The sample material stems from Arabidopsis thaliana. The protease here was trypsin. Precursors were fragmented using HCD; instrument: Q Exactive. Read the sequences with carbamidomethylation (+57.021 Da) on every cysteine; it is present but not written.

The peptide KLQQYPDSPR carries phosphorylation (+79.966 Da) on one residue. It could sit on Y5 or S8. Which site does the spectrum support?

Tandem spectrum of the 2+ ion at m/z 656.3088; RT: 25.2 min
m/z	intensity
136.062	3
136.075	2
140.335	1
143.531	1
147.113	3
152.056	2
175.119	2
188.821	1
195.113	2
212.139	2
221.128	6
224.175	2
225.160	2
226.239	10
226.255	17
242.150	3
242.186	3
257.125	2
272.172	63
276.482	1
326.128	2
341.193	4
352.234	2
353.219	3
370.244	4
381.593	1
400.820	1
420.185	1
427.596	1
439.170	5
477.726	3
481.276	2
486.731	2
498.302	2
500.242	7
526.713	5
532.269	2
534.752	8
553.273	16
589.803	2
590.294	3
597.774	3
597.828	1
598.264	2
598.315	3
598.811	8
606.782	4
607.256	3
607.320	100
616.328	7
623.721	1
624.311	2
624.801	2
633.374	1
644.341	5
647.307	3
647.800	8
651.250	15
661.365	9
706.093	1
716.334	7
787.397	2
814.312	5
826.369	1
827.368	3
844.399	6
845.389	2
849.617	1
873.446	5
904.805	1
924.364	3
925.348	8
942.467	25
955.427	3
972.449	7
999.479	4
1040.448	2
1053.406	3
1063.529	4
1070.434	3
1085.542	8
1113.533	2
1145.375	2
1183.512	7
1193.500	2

Agreement with y(3) at 439.170, y(5) at 651.250 and b(5) at 661.365 is found for S8 but not for Y5. The position is S8, as in KLQQYPDS(ph)PR.

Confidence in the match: confident
Fragment annotation: 136.075 (immonium Y); 175.119 (y(1)); 224.175 (b(2)-H2O); 225.160 (b(2)-NH3); 242.150 (internal LQ); 242.186 (b(2)); 257.125 (internal QQ); 272.172 (y(2)); 326.128 (y(5)^2); 341.193 (y(3)-H3PO4); 352.234 (b(3)-H2O); 353.219 (b(3)-NH3); 370.244 (b(3)); 420.185 (internal QQY); 439.170 (y(3)); 481.276 (b(4)-NH3); 486.731 (y(8)-H3PO4^2); 498.302 (b(4)); 526.713 (y(8)-H2O^2); 553.273 (y(5)-H3PO4); 607.320 (precursor-H3PO4^2); 633.374 (a(5)); 644.341 (b(5)-NH3); 647.307 (precursor-H2O^2); 647.800 (precursor-NH3^2); 651.250 (y(5)); 661.365 (b(5)); 716.334 (y(6)-H3PO4); 814.312 (y(6)); 844.399 (y(7)-H3PO4); 873.446 (b(7)); 924.364 (y(7)-H2O); 925.348 (y(7)-NH3); 942.467 (b(8)-H3PO4); 972.449 (y(8)-H3PO4); 1040.448 (b(8)); 1053.406 (y(8)-NH3); 1070.434 (y(8)); 1085.542 (y(9)-H3PO4); 1183.512 (y(9))